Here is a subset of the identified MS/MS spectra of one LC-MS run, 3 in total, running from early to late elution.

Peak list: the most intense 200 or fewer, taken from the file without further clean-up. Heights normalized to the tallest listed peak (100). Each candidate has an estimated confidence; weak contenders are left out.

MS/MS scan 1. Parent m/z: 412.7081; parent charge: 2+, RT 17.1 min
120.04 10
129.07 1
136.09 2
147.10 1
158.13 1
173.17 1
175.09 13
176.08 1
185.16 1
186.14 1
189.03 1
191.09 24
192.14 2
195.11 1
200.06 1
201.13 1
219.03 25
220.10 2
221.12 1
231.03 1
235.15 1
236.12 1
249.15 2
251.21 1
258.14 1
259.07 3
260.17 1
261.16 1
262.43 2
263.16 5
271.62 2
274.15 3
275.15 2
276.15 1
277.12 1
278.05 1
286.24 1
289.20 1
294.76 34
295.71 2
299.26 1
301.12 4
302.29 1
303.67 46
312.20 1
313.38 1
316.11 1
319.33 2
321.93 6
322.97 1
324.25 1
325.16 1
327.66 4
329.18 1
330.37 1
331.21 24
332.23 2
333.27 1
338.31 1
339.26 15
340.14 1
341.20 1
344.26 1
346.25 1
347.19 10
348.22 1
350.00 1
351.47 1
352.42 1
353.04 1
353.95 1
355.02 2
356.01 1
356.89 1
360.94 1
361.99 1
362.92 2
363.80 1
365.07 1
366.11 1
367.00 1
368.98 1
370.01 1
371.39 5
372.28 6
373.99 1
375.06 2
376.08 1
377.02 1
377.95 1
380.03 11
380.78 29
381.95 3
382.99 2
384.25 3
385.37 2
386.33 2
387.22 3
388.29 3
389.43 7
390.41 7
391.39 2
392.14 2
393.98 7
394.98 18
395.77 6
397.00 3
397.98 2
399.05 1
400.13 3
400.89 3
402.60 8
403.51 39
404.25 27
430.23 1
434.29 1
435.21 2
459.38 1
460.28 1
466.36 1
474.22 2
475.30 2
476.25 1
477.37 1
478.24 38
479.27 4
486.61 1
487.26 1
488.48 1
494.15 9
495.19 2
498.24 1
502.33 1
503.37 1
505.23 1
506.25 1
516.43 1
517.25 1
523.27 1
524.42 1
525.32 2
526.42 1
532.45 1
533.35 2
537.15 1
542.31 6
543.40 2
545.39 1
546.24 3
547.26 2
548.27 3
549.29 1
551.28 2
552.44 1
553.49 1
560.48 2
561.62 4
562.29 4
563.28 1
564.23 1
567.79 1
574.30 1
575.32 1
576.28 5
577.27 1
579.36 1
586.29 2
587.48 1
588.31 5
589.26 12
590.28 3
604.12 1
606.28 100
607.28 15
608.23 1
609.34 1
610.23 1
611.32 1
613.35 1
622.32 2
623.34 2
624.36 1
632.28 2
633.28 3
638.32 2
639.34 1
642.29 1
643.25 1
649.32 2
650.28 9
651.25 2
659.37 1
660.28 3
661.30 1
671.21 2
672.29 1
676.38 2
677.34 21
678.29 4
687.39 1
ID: FAQM(ox)GVR
Conf.: 0.95
Mods: oxidation on M4 | Formula: C35H57N11O10S | Calculated mass: 823.4011 Da
Annotation: 175.09: y(1), 191.09: a(2), 219.03: b(2), 274.15: y(2), 303.67: y(5)(2+), 331.21: y(3), 339.26: y(6)(2+), 347.19: b(3), 403.51: parent-H2O(2+), 478.24: y(4), 479.27: y(4) 13C, 494.15: b(4), 495.19: b(4) 13C, 551.28: b(5), 552.44: b(5) 13C, 589.26: y(5)-NH3, 590.28: y(5)-NH3 13C, 606.28: y(5), 607.28: y(5) 13C, 632.28: b(6)-H2O, 633.28: b(6)-NH3, 650.28: b(6), 651.25: b(6) 13C, 660.28: y(6)-NH3, 661.30: y(6)-NH3 13C, 677.34: y(6), 678.29: y(6) 13C

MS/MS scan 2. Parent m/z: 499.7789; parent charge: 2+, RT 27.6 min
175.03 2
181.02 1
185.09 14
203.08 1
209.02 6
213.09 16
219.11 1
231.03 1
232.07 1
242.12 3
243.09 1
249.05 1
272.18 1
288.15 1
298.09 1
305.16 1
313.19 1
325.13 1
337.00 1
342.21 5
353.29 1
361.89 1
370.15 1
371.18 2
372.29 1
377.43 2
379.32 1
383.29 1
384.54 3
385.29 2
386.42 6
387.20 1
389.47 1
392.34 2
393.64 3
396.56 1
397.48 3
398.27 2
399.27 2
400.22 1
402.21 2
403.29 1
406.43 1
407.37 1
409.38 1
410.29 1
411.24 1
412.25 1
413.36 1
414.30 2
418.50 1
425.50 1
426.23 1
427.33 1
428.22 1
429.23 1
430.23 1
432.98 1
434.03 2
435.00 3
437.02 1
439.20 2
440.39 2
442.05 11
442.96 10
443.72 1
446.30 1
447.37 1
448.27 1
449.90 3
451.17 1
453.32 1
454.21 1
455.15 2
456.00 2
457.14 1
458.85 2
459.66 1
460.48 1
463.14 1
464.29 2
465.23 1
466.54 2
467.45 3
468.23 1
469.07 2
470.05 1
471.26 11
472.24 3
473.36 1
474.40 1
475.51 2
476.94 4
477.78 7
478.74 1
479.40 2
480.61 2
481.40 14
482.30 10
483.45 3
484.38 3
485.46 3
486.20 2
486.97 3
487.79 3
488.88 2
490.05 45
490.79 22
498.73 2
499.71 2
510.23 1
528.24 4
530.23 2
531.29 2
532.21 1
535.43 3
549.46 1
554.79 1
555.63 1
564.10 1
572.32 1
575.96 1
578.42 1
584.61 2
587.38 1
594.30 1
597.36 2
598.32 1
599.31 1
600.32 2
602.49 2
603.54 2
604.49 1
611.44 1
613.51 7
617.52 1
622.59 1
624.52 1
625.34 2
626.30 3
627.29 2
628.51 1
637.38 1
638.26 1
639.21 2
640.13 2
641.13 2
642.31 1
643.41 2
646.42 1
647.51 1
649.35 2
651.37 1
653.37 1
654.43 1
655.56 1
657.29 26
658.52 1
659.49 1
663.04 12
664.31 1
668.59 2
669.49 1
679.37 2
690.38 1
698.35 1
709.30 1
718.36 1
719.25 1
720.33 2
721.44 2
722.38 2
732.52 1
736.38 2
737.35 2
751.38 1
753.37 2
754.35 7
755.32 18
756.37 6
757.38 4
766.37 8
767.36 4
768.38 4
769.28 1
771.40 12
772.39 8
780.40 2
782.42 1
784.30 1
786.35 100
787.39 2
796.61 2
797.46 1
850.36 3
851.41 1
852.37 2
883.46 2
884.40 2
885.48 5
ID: IVEGEPNLK
Conf.: 0.95
Mods: none | Formula: C44H75N11O15 | Calculated mass: 997.5444 Da
Annotation: 185.09: a(2), 213.09: b(2), 242.12: y(2)-H2O, 342.21: b(3), 399.27: b(4), 471.26: y(4), 472.24: y(4) 13C, 490.79: parent-H2O(2+), 528.24: b(5), 600.32: y(5), 657.29: y(6), 722.38: b(7)-NH3, 786.35: y(7), 787.39: y(7) 13C, 852.37: b(8), 885.48: y(8)

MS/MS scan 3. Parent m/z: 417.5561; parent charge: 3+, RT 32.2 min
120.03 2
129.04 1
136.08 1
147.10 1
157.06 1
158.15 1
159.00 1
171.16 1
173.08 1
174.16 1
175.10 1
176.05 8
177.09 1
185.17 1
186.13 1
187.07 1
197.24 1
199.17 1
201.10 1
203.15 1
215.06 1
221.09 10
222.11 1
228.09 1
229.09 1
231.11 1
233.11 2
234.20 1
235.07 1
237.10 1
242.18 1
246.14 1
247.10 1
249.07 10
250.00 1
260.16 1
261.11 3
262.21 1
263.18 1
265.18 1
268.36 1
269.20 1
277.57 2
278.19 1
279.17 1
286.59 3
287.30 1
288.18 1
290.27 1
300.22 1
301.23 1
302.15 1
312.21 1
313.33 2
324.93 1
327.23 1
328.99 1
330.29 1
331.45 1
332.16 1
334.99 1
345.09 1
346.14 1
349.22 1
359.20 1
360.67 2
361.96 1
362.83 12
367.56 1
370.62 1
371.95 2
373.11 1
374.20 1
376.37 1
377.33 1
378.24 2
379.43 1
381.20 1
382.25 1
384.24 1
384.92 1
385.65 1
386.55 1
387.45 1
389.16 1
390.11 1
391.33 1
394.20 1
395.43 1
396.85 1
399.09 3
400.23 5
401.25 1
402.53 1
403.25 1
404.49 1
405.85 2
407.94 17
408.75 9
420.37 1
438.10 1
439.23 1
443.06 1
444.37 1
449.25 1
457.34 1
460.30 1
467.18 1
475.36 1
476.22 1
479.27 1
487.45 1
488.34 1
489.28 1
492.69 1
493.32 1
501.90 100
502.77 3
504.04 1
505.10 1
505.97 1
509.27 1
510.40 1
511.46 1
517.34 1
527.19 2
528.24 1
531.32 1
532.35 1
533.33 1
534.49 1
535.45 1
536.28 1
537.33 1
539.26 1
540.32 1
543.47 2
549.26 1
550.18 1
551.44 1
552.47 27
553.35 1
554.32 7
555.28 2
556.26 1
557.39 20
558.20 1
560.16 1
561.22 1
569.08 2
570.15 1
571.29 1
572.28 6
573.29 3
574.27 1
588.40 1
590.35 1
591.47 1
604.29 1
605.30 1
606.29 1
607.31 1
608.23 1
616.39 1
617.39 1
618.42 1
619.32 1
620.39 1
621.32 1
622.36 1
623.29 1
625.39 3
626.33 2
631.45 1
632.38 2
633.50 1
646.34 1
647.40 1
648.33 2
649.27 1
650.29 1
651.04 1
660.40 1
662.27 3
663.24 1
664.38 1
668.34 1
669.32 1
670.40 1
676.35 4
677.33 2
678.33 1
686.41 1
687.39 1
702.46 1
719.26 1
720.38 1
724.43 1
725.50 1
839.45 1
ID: FTYDVAPRPGK
Conf.: 0.95
Mods: none | Formula: C58H87N15O16 | Calculated mass: 1249.6455 Da
Annotation: 221.09: a(2), 249.07: b(2), 313.33: y(6)(2+), 362.83: y(7)(2+), 501.90: y(9)(2+), 527.19: b(4), 528.24: b(4) 13C, 552.47: y(10)(2+), 554.32: y(5), 555.28: y(5) 13C, 625.39: y(6)

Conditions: Enzyme used for proteolysis: trypsin. Measured on LTQ Orbitrap Velos (CID). Expect fragment mass errors of up to 0.5 m/z.